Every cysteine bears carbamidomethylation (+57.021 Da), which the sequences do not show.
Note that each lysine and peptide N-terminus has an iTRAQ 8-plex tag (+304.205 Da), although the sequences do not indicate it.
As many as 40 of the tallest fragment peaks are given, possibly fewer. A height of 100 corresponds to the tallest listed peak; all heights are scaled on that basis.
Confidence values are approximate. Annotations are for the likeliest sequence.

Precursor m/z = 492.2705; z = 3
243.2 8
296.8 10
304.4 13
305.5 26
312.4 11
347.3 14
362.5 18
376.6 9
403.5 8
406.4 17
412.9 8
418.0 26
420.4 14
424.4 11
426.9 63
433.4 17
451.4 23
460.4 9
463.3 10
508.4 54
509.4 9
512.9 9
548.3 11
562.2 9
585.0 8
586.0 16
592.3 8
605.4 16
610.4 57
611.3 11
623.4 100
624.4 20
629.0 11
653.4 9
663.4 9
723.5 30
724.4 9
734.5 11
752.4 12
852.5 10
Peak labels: y1 +K at 451.4, y2 +G at 508.4, y3 +D at 623.4, y3^2 at 312.4, y4 +E at 752.4, y5^2 +L at 433.4, b1 +T at 406.4, b2 +G at 463.3, b3 +M[+15.9949] at 610.4, b4 +L at 723.5, b4^2 at 362.5, b5 +E at 852.5, b5^2 at 426.9, b7^2 +DG at 512.9, y3-18 at 605.4, y4-18 at 734.5, b3-18 at 592.3, y2 isotope at 509.4, b3 isotope at 611.3, y3 isotope at 624.4, b4 isotope at 724.4
Suggested sequence: TGM[+15.9949]LEDGK (confidence 0.99)
Mods: oxidation on M3
Molecular formula: C48[13C]14H107N15[15N]2O21S
Precursor error: -4.2 ppm
Explained intensity: 69%
Bond coverage: 7 of 7
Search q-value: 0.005
From protein: Peptidyl-prolyl cis-trans isomerase FKBP1A (Fkbp1a, Q62658)
Residues: 28-35
Precursor neutral mass: 1473.790 Da
Cleavage: one end was not made by the enzyme

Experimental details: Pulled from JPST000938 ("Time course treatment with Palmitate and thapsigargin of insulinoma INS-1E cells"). Sample: Rattus rattus. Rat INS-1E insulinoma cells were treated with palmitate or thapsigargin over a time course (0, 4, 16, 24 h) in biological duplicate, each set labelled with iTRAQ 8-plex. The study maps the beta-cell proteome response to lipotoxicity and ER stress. Sample details: material: INS-1E insulinoma cells; strain: INS-1E. Enzyme used for proteolysis: trypsin. Peptides were fragmented with CID and the spectra were recorded on LTQ Orbitrap Velos. The fragment scans are low resolution (about ±0.5 m/z).